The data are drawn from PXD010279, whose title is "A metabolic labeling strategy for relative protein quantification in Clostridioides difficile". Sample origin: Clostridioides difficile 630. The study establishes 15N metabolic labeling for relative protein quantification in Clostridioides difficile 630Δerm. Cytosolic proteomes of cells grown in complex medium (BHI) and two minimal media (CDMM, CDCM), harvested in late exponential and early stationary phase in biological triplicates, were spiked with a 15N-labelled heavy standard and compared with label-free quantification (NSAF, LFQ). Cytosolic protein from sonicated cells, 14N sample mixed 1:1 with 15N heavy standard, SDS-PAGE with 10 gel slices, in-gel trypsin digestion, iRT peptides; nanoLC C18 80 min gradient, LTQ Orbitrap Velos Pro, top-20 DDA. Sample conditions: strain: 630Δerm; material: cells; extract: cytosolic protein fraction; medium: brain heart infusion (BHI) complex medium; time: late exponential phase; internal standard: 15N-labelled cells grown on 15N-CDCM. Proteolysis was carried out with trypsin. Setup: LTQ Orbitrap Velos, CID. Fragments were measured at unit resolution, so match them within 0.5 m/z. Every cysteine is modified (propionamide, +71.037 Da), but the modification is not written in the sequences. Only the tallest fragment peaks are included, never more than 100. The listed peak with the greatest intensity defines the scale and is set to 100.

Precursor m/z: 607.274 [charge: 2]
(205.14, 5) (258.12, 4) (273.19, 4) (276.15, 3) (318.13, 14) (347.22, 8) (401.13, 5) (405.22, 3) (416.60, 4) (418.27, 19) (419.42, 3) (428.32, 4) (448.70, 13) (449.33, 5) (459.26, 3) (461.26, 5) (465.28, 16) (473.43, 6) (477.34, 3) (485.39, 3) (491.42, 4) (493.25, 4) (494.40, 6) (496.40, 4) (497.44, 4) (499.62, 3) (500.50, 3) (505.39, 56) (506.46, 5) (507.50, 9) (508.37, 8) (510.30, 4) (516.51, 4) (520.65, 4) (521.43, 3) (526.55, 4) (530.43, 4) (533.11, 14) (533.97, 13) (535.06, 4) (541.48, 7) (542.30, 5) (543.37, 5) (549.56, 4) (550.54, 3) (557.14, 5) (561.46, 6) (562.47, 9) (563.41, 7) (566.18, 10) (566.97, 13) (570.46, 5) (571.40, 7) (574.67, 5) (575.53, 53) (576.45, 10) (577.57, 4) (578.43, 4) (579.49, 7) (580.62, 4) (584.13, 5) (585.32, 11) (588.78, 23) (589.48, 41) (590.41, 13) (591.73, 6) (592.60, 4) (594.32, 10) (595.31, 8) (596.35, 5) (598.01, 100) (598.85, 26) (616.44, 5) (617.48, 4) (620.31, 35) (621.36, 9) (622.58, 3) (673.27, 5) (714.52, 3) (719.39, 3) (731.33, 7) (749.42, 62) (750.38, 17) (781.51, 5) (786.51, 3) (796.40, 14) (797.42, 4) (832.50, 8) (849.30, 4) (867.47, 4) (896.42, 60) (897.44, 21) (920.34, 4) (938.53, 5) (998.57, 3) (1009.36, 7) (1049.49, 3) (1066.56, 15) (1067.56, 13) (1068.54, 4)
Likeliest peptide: FGLM[Oxidation]ESDAAEK
Probability correct: 99%
Alternative assignments: none
Chemical formula: C51H80N12O20S
Explained intensity: 48%
Backbone bonds with an ion: 8 of 10
From protein: Carbon monoxide dehydrogenase (cooS1, Q189R4)
Residues: 485-495
Protein's organism: Clostridioides difficile
Precursor neutral mass: 1212.533 Da
Peak assignments: 276.15 y2 | 347.22 y3 | 418.27 y4 | 620.31 y6 | 749.42 y7 | 896.42 y8 | 448.70 y8²⁺ | 505.39 y9²⁺ | 1066.56 y10 | 205.14 b2 | 318.13 b3 | 465.28 b4 | 594.32 b5 | 796.40 b7 | 867.47 b8 | 938.53 b9 | 731.33 y7-H2O | 920.34 b9-H2O | 598.01 precursor-H2O²⁺ | 419.42 y4 13C | 621.36 y6 13C | 750.38 y7 13C | 797.42 b7 13C | 897.44 y8 13C